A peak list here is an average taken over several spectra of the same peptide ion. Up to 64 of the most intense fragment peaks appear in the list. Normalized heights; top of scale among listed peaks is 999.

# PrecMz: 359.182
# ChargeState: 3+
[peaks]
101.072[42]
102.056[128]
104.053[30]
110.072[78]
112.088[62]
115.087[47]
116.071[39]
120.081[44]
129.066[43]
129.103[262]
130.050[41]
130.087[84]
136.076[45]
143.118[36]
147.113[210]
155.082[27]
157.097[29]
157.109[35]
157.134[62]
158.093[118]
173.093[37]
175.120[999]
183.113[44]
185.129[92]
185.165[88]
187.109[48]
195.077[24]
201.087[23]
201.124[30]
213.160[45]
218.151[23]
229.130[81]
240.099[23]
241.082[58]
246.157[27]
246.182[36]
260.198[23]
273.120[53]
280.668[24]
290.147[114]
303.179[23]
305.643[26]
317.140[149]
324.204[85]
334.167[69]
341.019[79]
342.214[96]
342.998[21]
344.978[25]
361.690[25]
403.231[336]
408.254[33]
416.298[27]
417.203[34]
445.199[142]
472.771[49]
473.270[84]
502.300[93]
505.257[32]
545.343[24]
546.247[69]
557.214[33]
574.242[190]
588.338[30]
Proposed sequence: RC(cam)QEVIDR
ID confidence: 0.99
Lower-ranked matches: none in contention
PTMs: carbamidomethylation on C2 | Elemental formula: C42H74N16O15S | Calculated mass: 1074.5240 Da | Explained intensity: 53% | Bonds covered: 6 of 7 | From protein: Phosphoribosylformylglycinamidine synthase (purL, P15254)
Annotation:
| m/z | ion |
|---|---|
| 101.072 | Q immonium |
| 102.056 | E immonium |
| 112.088 | R-17 immonium |
| 157.109 | y1-18 |
| 158.093 | y1-17 |
| 175.120 | y1 |
| 185.165 | internal VI-28 |
| 213.160 | internal VI |
| 273.120 | y2-17 |
| 290.147 | y2 |
| 317.140 | b2 |
| 403.231 | y3 |
| 417.203 | a3 |
| 445.199 | b3 |
| 502.300 | y4 |
| 546.247 | a4 |
| 557.214 | b4-17 |
| 574.242 | b4 |

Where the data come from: Sampled organism(s): Escherichia coli. The data were collected using HCD fragmentation.